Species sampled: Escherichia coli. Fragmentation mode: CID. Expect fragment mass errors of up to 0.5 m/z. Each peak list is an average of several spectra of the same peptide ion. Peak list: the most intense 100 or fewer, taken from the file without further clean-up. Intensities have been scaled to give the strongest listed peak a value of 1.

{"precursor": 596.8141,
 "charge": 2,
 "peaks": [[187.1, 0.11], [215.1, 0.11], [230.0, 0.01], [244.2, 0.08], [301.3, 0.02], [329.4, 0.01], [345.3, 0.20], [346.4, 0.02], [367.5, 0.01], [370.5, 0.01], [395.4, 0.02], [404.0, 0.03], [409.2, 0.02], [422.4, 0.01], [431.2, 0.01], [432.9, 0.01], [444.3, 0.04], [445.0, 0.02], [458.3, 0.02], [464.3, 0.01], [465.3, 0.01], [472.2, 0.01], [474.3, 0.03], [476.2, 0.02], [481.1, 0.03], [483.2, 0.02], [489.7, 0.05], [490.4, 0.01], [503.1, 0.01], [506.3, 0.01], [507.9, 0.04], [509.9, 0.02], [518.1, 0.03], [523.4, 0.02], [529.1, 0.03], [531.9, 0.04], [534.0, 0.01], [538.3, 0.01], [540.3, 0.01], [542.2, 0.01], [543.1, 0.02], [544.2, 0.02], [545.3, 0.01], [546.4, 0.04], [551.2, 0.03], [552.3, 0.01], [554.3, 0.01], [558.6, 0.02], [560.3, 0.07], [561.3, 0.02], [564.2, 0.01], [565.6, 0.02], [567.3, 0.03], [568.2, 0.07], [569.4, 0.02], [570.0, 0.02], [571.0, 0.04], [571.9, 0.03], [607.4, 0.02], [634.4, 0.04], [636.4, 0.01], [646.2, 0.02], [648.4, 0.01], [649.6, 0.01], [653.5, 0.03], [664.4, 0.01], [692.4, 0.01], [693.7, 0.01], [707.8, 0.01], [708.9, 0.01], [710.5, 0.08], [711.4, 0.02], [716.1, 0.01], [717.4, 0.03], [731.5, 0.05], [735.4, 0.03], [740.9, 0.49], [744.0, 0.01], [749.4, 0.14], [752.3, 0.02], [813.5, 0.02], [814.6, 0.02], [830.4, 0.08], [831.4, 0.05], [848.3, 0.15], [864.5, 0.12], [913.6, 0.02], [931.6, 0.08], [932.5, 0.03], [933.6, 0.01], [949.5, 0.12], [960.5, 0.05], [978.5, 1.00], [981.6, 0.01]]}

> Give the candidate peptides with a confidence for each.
{"TINDYGALTPK": "99%"}

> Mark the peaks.
187.1 a2; 215.1 b2; 244.2 y2; 301.3 a3; 345.3 y3; 444.3 b4; 458.3 y4; 546.4 y10^2; 607.4 b5; 717.4 b7-H2O; 731.5 y7-H2O; 735.4 b7; 749.4 y7; 830.4 b8-H2O; 848.3 b8; 864.5 y8; 931.6 b9-H2O; 949.5 b9; 960.5 y9-H2O; 978.5 y9

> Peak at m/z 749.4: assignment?
You are looking at y7 at m/z 749.4, which corresponds to the last 7 residues (YGALTPK), charge 1+.